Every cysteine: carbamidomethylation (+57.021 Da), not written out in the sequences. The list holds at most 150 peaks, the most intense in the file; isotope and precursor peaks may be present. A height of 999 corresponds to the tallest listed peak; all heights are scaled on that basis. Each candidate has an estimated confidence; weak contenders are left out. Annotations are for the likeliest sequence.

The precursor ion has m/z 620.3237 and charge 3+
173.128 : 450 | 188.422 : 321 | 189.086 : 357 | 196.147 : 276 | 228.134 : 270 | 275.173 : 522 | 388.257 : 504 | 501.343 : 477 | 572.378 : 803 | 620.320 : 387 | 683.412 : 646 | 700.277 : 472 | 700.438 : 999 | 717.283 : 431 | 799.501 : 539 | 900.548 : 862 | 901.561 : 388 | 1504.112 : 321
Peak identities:
275.17 → y2
388.26 → y3
501.34 → y4
572.38 → y5
700.44 → y6
799.50 → y7
900.55 → y8
189.09 → b2
717.28 → b7
683.41 → y6-NH3
620.32 → precursor^3
228.13 → internal NL
Best match: STDNGQNLETVQALLQK
Conf.: very high
Other contenders: nothing close
Modified residues: none | Elemental formula: C77H131N23O30 | Calculated mass: 1857.9432 Da | Backbone bonds with an ion: 9 of 16 | Taxon: Ramazzottius varieornatus | Observed mass: 1857.949 Da

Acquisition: Species in the dataset: Ramazzottius varieornatus and Hypsibius exemplaris. Peptides were generated by digestion with trypsin. Run on Orbitrap Exploris 480, fragmented with HCD.